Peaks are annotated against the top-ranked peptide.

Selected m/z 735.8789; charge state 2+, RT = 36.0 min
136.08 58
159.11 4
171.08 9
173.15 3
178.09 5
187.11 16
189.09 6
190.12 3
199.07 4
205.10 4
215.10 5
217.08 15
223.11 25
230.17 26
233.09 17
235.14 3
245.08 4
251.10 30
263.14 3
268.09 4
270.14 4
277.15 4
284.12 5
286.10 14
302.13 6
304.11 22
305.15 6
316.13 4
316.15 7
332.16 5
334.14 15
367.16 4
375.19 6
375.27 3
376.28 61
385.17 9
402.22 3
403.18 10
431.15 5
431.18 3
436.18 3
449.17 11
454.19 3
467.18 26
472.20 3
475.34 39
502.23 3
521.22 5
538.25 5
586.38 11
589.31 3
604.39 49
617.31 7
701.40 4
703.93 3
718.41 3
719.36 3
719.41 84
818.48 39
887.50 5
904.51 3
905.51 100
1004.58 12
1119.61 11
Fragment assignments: 136.08 -> imm. Y | 159.11 -> int. VS-CO | 171.08 -> int. ST-H2O | 187.11 -> int. VS | 189.09 -> int. ST | 199.07 -> int. TD-H2O | 215.10 -> int. DV | 217.08 -> int. TD | 223.11 -> a2 | 230.17 -> intact tag | 233.09 -> b2-H2O | 245.08 -> int. DE | 251.10 -> b2 | 284.12 -> int. DVS-H2O | 286.10 -> int. STD-H2O | 302.13 -> int. DVS | 304.11 -> int. STD | 316.15 -> int. TDV | 334.14 -> b3-H2O | 376.28 -> y1 | 403.18 -> int. STDV | 431.18 -> int. SVDE | 449.17 -> b4-H2O | 467.18 -> b4 | 475.34 -> y2 | 586.38 -> y3-H2O | 604.39 -> y3 | 701.40 -> y4-H2O | 719.41 -> y4 | 818.48 -> y5 | 887.50 -> y6-H2O | 905.51 -> y6 | 1004.58 -> y7 | 1119.61 -> y8
Match: YSTDVSVDEVK[+229.1629]
Certainty: near certain
Calculated monoisotopic mass: 1469.7452 Da
Matched intensity: 86%
Cleavages seen: 9 of 10
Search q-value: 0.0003
Protein's organism: Mus musculus
Precursor neutral mass: 1469.743 Da

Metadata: The material is from Mus musculus. Tissue lysis in RIPA, acetone precipitation, trypsin digestion, TMT11plex labelling, ZIC-HILIC glycopeptide enrichment; Vanquish Neo nanoLC, Orbitrap Exploris 240, DDA stepped HCD. Recorded for this sample: strain: C57BL/6N; sex: male and female mixed in TMT set. The proteins were cleaved with trypsin. Data were collected with HCD fragmentation on Orbitrap Exploris 240.